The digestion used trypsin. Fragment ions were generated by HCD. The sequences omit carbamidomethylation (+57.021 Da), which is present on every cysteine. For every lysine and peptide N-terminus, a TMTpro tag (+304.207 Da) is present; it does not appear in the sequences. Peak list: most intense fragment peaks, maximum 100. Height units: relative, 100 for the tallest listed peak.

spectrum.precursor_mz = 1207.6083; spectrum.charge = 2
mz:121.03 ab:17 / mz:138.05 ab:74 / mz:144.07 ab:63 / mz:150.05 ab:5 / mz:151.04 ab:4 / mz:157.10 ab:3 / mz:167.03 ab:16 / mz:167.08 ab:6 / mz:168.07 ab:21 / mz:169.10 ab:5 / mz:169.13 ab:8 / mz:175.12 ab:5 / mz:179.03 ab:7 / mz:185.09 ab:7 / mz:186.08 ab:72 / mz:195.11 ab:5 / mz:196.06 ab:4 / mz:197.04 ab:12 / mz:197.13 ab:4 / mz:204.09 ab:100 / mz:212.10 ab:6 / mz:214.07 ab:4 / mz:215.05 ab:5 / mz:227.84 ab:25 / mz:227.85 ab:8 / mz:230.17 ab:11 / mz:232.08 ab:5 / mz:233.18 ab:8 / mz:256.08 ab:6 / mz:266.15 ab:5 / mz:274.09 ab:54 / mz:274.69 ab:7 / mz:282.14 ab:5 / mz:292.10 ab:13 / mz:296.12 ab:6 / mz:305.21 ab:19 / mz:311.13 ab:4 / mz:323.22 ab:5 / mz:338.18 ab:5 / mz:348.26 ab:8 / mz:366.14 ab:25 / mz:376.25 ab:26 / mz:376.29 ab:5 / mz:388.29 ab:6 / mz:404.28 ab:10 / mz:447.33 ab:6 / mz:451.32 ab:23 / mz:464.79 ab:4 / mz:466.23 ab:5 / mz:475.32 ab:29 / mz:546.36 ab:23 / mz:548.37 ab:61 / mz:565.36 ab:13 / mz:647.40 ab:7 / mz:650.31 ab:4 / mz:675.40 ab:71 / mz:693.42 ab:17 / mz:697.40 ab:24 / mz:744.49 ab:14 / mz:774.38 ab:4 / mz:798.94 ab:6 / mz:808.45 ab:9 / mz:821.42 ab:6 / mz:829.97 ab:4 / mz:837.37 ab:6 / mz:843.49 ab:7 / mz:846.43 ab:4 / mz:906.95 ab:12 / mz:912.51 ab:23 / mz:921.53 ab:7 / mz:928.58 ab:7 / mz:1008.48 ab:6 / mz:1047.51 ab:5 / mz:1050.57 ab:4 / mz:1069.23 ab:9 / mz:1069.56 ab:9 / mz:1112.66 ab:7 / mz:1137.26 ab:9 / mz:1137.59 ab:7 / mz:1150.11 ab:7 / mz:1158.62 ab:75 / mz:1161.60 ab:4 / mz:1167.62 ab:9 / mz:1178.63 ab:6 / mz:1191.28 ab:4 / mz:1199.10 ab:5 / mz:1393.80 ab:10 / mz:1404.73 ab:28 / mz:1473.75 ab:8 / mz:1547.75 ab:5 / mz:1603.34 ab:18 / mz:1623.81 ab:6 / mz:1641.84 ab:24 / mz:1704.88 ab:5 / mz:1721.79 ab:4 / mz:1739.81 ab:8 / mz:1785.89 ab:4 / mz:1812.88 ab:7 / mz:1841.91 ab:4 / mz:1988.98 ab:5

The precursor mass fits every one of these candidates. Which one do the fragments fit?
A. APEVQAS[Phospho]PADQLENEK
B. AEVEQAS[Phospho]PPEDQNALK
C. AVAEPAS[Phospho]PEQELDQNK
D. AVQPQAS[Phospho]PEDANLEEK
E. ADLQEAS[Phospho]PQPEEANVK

Choice C, AVAEPAS[Phospho]PEQELDQNK. Matched b and y ion counts: 4 for A, 2 for B, 15 for C, 3 for D and 2 for E.

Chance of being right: 99%
Marked peaks:
p-H3PO4^2 1158.62
b4 675.40
b2 475.32
y9 1404.73
b1 376.25
y12-H3PO4 1641.84
y1 451.32
b7-H3PO4 912.51
b3 546.36
cleaved tag 305.21
y3 693.42
y2 565.36
y4 808.45
y10-H3PO4 1473.75
a1 348.26
y12 1739.81
b6 843.49
a4 647.40
y5 921.53
y12-H3PO4^2 821.42
y7 1178.63
b13-H3PO4 1623.81
a2 447.33
p-NH3^2 1199.10
y7-NH3 1161.60
y6 1050.57
b13 1721.79
y14-H3PO4 1841.91